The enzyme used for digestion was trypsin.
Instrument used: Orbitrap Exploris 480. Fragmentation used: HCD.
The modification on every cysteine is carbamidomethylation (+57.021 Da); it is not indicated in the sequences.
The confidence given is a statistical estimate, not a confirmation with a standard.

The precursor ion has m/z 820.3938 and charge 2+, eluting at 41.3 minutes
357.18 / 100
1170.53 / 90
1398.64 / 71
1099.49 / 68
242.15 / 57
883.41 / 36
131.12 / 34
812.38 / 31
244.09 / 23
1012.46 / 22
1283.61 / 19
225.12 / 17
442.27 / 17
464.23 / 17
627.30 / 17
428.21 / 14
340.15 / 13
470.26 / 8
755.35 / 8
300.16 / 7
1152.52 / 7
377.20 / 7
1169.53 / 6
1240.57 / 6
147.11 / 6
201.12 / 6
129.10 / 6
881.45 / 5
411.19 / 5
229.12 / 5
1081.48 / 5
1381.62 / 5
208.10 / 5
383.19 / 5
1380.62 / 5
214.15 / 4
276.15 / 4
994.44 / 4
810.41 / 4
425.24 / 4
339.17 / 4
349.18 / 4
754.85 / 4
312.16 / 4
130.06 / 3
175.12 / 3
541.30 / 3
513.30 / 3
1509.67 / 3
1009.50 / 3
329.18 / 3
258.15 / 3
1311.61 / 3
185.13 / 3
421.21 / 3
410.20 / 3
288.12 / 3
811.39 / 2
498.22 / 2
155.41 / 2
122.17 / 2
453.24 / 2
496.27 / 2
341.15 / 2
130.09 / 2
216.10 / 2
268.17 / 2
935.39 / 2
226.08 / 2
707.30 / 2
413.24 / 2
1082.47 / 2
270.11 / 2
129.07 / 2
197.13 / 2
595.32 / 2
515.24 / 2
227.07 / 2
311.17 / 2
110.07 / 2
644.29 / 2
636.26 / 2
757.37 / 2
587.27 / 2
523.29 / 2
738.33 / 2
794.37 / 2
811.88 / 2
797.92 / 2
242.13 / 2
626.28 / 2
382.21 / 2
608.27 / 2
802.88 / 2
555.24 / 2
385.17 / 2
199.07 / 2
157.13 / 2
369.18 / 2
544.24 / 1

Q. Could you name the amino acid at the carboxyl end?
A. K = lysine.

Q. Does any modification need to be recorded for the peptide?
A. No reportable modification.

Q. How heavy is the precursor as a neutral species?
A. 1638.773 Da, calculated as (m/z − 1.00728) × 2.

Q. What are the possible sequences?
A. LQDIASEAGQYSTEK
Chance of being right: 99%
Not ruled out: none

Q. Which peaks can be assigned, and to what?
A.
- 147.11: y1
- 276.15: y2
- 377.20: y3
- 464.23: y4
- 627.30: y5
- 755.35: y6
- 812.38: y7
- 883.41: y8
- 1012.46: y9
- 1099.49: y10
- 1170.53: y11
- 1283.61: y12
- 1398.64: y13
- 242.15: b2
- 357.18: b3
- 470.26: b4
- 541.30: b5
- 757.37: b7
- 129.10: y1-H2O
- 130.09: y1-NH3
- 258.15: y2-H2O
- 738.33: y6-NH3
- 794.37: y7-H2O
- 994.44: y9-H2O
- 498.22: y9-NH3++
- 1081.48: y10-H2O
- 1082.47: y10-NH3
- 1152.52: y11-H2O
- 1380.62: y13-H2O
- 1381.62: y13-NH3
- 1509.67: y14-NH3
- 754.85: y14-H2O++
- 225.12: b2-NH3
- 339.17: b3-H2O
- 340.15: b3-NH3
- 453.24: b4-NH3
- 523.29: b5-H2O
- 214.15: a2
- 329.18: a3
- 442.27: a4
- 513.30: a5
- 811.39: prec-H2O++
- 811.88: prec-NH3++
- 129.07: int. AG
- 157.13: int. IA-CO
- 185.13: int. IA
- 201.12: int. DI-CO
- 216.10: int. QD-CO
- 229.12: int. DI
- 244.09: int. QD
- 270.11: int. ASE-H2O
- 288.12: int. ASE
- 300.16: int. DIA
- 428.21: int. QDIA

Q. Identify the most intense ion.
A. For m/z 357.18, the assignment is b3: the first 3 residues (LQD), charge 1+.